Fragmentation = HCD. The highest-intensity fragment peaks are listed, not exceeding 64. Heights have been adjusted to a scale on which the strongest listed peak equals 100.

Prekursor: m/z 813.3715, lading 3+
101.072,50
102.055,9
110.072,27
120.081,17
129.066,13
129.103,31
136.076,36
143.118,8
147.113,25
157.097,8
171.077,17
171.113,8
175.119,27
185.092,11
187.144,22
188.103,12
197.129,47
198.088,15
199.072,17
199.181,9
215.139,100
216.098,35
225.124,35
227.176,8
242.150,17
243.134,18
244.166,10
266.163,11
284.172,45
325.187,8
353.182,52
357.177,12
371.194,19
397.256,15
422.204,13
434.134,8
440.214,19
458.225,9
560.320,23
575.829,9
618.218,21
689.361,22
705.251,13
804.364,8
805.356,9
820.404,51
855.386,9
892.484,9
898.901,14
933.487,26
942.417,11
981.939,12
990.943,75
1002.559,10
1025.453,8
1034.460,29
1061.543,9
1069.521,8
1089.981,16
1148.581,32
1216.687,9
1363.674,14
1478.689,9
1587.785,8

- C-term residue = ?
  It is lysine (K).

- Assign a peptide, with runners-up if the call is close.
  EIQSPSSC[+57.0215]ADSQSQIMEYIHK (confident)

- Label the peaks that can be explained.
  y1 +K (147.113), y2 +H (284.172), y3 +I (397.256), y4 +Y (560.320), y5 +E (689.361), y6 +M (820.404), y7 +I (933.487), y8 +Q (1061.543), y9 +S (1148.581), y11 +SQ (1363.674), y12 +D (1478.689), y14²⁺ +C[+57.0215]A (855.386), y15²⁺ +S (898.901), y16²⁺ +S (942.417), y17²⁺ +P (990.943), y18²⁺ +S (1034.460), b2 +EI (243.134), b3 +Q (371.194), b4 +S (458.225), y1-H2O (129.103), y2-H2O (266.163), y17-H2O²⁺ (981.939), y18-H2O²⁺ (1025.453), y19-NH3²⁺ (1089.981), b2-H2O (225.124), b3-H2O (353.182), b4-H2O (440.214), a1 (102.055), a2 (215.139), internal SP-CO (157.097), internal SP (185.092), internal QS-CO (188.103), internal QS-H2O (198.088), internal QS (216.098), internal IQ (242.150), internal SC[+57.0215]AD (434.134), internal PSSC[+57.0215]AD (618.218), imm Q (101.072), imm H (110.072), imm Y (136.076)

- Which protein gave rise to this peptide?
  Rho guanine nucleotide exchange factor 12 (ARHGEF12, Q9NZN5), residues 1489 to 1509.

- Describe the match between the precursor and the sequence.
  Theoretical m/z = 813.3703, thus error = +1.5 ppm.

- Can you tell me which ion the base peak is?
  The peak at m/z 215.139 belongs to a2, i.e. the first 2 residues (EI), charge 1+, minus CO.

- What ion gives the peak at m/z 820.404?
  The peak at m/z 820.404 is assigned to y6, which represents the last 6 residues (MEYIHK), charge 1+.